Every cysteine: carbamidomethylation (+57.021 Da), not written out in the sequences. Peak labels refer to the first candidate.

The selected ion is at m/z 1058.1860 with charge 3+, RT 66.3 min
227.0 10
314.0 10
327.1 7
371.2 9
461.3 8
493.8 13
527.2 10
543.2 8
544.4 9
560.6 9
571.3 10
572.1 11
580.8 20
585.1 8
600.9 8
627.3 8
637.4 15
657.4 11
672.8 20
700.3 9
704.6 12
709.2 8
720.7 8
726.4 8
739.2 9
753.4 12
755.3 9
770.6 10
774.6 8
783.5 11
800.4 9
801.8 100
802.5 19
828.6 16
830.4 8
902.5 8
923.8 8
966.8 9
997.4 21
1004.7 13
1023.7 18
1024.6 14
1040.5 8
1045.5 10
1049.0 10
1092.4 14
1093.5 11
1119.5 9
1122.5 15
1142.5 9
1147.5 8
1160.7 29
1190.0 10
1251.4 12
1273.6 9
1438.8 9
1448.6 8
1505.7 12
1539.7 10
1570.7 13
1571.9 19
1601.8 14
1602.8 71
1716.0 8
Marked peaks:
- 371.2: y3 +SEK[+8.0142]
- 802.5: y7
- 1505.7: y14
- 1602.8: y15 +P
- 801.8: y15++
- 726.4: y20+++
- 314.0: b3 +SPE
- 571.3: b6 +EGA
- 700.3: b7 +E
- 997.4: b10 +TPV
- 1160.7: b11 +Y
- 1273.6: b12 +L
- 1570.7: b15 +ALL
- 1040.5: b20++
- 1142.5: b11-H2O
- 543.2: a6
- 753.4: y14++ or y21-H2O+++
Peptide call: SPEEGAETPVYLALLPPDAEGPHGQFVSEK[+8.0142]
Certainty: good
Chemical formula: C136[13C]6H214N32[15N]2O48 | Theoretical neutral mass: 3171.5492 Da | Error: -4.1 ppm | Backbone bonds with an ion: 11 of 29 | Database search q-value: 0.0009 | Protein match: Carbonyl reductase [NADPH] 1 (CBR1, P16152) | Precursor neutral mass: 3171.536 Da

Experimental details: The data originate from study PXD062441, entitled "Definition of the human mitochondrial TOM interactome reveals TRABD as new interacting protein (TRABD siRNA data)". Sample organism: Homo sapiens. Sample details: strain: HEK293 Flp-In T-REx; material: whole cell lysate; medium: SILAC DMEM high glucose with 10% dialyzed FBS; time: 72 h after siRNA transfection; silac mix: TRABD siRNA versus non-targeting siRNA. Peptides were generated by digestion with trypsin. Spectra were recorded on Orbitrap Ascend using HCD fragmentation. Fragments were measured at unit resolution, so match them within 0.5 m/z.